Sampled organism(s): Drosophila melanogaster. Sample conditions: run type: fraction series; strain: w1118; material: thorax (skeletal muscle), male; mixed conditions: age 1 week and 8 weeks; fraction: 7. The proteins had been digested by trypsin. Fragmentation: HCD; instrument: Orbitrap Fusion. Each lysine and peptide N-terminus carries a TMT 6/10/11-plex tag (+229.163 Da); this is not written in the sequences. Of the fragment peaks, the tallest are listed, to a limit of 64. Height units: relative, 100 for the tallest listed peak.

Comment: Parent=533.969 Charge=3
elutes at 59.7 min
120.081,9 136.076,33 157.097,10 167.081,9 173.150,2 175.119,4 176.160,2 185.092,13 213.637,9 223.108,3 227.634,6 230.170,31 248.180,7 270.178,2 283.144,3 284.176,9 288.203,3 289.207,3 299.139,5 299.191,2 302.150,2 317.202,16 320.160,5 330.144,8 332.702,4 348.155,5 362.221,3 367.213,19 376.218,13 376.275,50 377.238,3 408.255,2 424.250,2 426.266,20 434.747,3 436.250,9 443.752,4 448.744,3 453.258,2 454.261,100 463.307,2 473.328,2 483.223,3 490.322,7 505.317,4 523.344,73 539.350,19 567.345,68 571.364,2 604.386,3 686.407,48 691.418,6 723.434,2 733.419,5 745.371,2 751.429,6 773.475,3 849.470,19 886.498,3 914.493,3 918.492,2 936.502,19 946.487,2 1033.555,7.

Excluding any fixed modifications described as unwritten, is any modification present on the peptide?
No modification to report.

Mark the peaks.
y1 at 376.28, y2 at 523.34, y3 at 686.41, y4 at 849.47, y5 at 936.50, y6 at 1033.56, b1 at 317.20, b2 at 454.26, b2^2 at 227.63, b3 at 567.35, b3^2 at 284.18, b4^2 at 332.70, b5 at 751.43, b5^2 at 376.22, b6 at 914.49, y5-H2O at 918.49, b2-H2O at 436.25, b5-H2O at 733.42, b5-H2O^2 at 367.21, b6-H2O^2 at 448.74, a1 at 289.21, a2 at 426.27, a3 at 539.35, a5 at 723.43, a6 at 886.50, internal PS-CO at 157.10, internal PS-H2O at 167.08, internal PS at 185.09, internal PSY-H2O at 330.14, internal PSY at 348.16, imm(F) at 120.08, imm(Y) at 136.08, whole tag at 230.17

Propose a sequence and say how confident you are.
SHLPSYYFK
Confidence: firm, 99%

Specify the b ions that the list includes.
b1, b2, b3, b4, b5 and b6.

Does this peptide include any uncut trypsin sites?
There are none.